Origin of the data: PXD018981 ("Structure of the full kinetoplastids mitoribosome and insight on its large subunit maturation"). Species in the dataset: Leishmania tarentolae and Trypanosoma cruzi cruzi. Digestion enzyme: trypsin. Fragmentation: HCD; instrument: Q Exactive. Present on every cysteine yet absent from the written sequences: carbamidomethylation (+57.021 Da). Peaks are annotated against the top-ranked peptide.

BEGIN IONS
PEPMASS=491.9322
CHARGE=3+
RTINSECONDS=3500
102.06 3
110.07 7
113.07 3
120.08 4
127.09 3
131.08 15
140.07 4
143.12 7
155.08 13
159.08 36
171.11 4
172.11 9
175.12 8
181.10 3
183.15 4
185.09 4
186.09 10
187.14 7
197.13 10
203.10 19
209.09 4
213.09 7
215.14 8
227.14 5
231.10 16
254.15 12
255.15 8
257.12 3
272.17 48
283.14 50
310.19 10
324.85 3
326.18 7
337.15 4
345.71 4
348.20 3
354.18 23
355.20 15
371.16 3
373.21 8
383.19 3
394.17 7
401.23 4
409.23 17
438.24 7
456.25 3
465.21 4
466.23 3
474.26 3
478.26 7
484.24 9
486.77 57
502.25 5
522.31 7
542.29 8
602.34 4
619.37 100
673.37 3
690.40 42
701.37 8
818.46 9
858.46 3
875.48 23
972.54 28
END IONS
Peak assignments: y1 +R (175.12) | y2 +P (272.17) | y3 +H (409.23) | y4 +L (522.31) | y5 +P (619.37) | y5^2 (310.19) | y6 +A (690.40) | y6^2 (345.71) | y7 +Q (818.46) | y8 +G (875.48) | y8^2 (438.24) | y9 +P (972.54) | y9^2 (486.77) | b2 +TG (159.08) | b4 +LT (373.21) | b5 +E (502.25) | y2-NH3 (255.15) | y5-NH3 (602.34) | y6-NH3 (673.37) | y7-NH3^2 (401.23) | y8-NH3 (858.46) | y9-NH3^2 (478.26) | y10-H2O^2 (542.29) | b3-H2O (254.15) | b4-H2O (355.20) | b5-H2O (484.24) | a2 (131.08) | a5 (474.26) | PG-CO internal (127.09) | GL-CO internal (143.12) | PG internal (155.08) | GL internal (171.11) | GQ internal (186.09) | LT-CO internal (187.14) | LT-H2O internal (197.13) | TE-CO internal (203.10) | TE-H2O internal (213.09) | LT internal (215.14) | TE internal (231.10) | GQA internal (257.12) | PGQ internal (283.14) | PLH internal (348.20) | PGQA internal (354.18) | imm(E) (102.06) | imm(H) (110.07)
Leading candidate: TGLTEPGQAPLHPR (very high)
Formula: C64H104N20O20 | Calculated mass: 1472.7736 Da | Matched intensity: 89% | Bond coverage: 11 of 13 | Protein match: Treble clef zinc finger domain-containing protein (LtaPh_1803400, A0A640KEX0) | Protein positions: 190-203 | Taxon: Leishmania tarentolae | Precursor neutral mass: 1472.775 Da